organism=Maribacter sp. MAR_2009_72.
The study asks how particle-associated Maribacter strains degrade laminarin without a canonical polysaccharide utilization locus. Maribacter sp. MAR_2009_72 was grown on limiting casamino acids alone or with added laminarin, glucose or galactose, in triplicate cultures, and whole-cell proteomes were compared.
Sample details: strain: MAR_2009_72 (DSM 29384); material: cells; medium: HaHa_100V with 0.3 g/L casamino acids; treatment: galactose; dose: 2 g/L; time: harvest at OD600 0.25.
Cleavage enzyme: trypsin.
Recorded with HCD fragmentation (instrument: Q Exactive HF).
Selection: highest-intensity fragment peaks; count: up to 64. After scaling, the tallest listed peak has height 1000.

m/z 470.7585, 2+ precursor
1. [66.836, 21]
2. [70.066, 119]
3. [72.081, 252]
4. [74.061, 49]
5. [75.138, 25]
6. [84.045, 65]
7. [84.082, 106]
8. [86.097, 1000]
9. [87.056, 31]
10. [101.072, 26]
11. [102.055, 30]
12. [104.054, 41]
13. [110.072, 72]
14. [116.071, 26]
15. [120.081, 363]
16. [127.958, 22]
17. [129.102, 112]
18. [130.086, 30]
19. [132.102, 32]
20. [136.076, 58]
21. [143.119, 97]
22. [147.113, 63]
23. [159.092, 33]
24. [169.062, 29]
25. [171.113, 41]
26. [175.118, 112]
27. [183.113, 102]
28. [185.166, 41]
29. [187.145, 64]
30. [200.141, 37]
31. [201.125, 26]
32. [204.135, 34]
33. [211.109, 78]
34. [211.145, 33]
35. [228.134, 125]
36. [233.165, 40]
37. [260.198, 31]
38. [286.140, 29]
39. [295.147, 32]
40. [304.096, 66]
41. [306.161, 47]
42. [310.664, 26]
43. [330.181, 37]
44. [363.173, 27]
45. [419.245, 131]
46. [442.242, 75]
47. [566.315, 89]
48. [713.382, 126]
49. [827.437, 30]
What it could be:
1) LNFFLMR, 99%
Modifications: none | Precursor mass error: +2.6 ppm | Bond coverage: 6 of 6 | Protein: 1-acyl-sn-glycerol-3-phosphate acyltransferase (SAMN05192540_1326, A0A1H4LJK5) | Residues the ladder does not order: none
Interpreted peaks: 175.118 is y1; 306.161 is y2; 419.245 is y3; 566.315 is y4; 713.382 is y5; 827.437 is y6; 228.134 is b2; 211.109 is b2-NH3; 200.141 is a2; 295.147 is int FF; 86.097 is L/I immonium; 87.056 is N immonium; 104.054 is M immonium; 120.081 is F immonium